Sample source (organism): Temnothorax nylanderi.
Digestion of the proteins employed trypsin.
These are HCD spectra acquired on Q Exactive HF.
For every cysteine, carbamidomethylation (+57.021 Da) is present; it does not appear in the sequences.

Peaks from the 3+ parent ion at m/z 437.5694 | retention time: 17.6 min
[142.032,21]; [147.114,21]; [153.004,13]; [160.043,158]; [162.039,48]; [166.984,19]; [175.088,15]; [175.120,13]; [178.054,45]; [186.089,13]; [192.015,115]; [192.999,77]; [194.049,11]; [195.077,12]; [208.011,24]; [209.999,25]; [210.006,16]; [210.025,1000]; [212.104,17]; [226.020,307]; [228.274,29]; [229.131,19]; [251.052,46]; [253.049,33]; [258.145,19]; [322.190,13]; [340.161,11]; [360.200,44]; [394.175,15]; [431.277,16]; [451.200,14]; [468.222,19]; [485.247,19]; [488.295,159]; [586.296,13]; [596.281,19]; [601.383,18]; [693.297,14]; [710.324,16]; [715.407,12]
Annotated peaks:
147.114,y1
212.104,b3
340.161,b4
394.175,b5-NH3
431.277,y4
451.200,b6-NH3
468.222,b6
488.295,y5
596.281,b7
601.383,y6
693.297,b8-NH3
710.324,b8
Best match: GAT[-18.0106]QAGQNIGAGRK [less likely, 35%]
Precursor neutral mass: 1309.686 Da